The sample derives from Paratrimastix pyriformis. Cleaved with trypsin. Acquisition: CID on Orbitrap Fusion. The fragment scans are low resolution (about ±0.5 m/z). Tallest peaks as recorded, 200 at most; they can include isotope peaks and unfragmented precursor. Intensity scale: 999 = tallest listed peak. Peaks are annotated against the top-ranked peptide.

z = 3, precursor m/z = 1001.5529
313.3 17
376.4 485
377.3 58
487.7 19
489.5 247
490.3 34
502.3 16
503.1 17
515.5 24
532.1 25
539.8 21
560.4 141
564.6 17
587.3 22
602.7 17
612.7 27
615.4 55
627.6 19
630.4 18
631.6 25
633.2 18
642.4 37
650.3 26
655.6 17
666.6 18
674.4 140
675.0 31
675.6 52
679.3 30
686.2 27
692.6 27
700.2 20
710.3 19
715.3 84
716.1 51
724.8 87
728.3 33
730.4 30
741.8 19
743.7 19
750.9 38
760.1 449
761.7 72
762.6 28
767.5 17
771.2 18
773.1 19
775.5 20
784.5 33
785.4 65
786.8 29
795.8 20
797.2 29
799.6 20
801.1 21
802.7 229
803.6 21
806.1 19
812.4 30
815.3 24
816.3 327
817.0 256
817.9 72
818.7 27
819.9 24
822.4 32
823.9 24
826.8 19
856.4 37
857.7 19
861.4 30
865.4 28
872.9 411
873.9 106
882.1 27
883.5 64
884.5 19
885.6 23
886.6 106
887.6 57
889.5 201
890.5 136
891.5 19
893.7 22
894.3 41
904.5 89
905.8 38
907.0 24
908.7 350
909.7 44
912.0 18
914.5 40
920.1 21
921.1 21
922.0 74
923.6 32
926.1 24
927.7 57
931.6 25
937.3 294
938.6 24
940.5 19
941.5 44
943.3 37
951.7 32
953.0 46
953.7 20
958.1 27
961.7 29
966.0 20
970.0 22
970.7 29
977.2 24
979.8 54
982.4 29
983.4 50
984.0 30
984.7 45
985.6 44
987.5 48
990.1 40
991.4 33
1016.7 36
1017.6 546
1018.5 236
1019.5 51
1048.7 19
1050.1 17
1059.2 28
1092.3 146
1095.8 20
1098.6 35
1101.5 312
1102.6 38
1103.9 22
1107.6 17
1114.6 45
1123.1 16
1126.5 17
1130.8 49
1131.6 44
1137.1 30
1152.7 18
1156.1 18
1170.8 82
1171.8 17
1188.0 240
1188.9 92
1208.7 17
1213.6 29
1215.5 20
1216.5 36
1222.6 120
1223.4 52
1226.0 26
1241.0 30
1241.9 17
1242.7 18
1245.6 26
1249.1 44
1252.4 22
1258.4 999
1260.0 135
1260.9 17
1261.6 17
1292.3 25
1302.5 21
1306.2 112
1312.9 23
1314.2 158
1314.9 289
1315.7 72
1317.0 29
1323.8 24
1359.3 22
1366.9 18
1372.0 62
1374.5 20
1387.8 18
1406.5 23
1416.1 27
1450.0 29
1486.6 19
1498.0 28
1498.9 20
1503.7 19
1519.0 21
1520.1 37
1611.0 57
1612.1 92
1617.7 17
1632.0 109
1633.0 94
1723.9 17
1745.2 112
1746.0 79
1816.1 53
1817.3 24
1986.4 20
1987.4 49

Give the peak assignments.
376.4 y1, 377.3 y1 M+1, 489.5 y2, 490.3 y2 M+1, 515.5 b3, 560.4 y3, 674.4 y4, 715.3 b12-H2O^2, 724.8 b12^2, 760.1 b13^2, 802.7 y5, 803.6 y5 M+1, 816.3 b14^2, 872.9 b15^2, 889.5 y6, 890.5 y6 M+1, 904.5 b7, 908.7 b16^2, 937.3 b17^2, 1017.6 y7 or b8, 1092.3 b20-H2O^2, 1101.5 b20^2, 1114.6 b9, 1130.8 y8, 1131.6 y8 M+1, 1170.8 y9-NH3, 1171.8 y9-NH3 M+1, 1188.0 y9, 1188.9 y9 M+1, 1222.6 b22^2, 1372.0 y11, 1632.0 b14, 1633.0 b14 M+1, 1745.2 b15, 1746.0 b15 M+1, 1816.1 b16

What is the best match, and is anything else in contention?
[TMT6plex]-EGVC[Carbamidomethyl]AASLPTTMAIIAGLQSQNALK[TMT6plex]
Confidence: almost certain, 99%
Could also be: n/a

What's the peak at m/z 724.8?
Identity of m/z 724.8: b12^2 - the first 12 residues (EGVCAASLPTTM), charge 2+.

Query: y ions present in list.
y1, y2, y3, y4, y5, y6, y8, y9 and y11.

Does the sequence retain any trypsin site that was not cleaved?
No missed sites.